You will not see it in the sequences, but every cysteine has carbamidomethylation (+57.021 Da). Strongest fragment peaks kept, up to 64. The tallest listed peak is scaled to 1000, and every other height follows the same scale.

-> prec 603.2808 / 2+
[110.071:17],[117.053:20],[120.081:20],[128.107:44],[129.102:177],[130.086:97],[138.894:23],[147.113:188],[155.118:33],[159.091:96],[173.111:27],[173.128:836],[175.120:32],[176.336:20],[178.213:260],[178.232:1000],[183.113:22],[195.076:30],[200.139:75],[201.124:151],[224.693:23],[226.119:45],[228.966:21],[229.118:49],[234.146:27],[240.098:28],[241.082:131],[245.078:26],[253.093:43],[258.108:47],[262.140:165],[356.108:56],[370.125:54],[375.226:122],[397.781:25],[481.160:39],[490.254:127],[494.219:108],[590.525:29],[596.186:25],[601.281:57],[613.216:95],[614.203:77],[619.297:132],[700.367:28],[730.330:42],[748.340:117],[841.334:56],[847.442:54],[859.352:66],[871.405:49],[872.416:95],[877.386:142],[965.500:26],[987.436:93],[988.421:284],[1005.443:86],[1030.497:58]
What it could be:
1. TVQEEEDLDK - secure
Mods: none | Molecular formula: C49H80N12O23 | Precursor mass error: +0.9 ppm | Neutral mass: 1204.547 Da | Order not fixed by the main ion series: T1-V2
Interpreted peaks: y1-H2O at 129.102 | y1-NH3 at 130.086 | y1 at 147.113 | a2 at 173.128 | b2-H2O at 183.113 | b2 at 201.124 | internal-DL at 229.118 | internal-QE-H2O at 240.098 | internal-ED at 245.078 | internal-QE at 258.108 | y2 at 262.140 | y3 at 375.226 | y4 at 490.254 | y8-H2O++ at 494.219 | y5-H2O at 601.281 | y5 at 619.297 | y6-H2O at 730.330 | y6 at 748.340 | y7 at 877.386 | y8-H2O at 987.436 | y8-NH3 at 988.421 | y8 at 1005.443

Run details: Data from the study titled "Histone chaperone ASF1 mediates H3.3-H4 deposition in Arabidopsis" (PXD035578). The sample material stems from Arabidopsis thaliana. Conditions of this sample: strain: Col-0; method: IP-MS, 140 min gradient, Orbitrap. Peptides were generated by digestion with trypsin. The spectra were recorded with HCD fragmentation.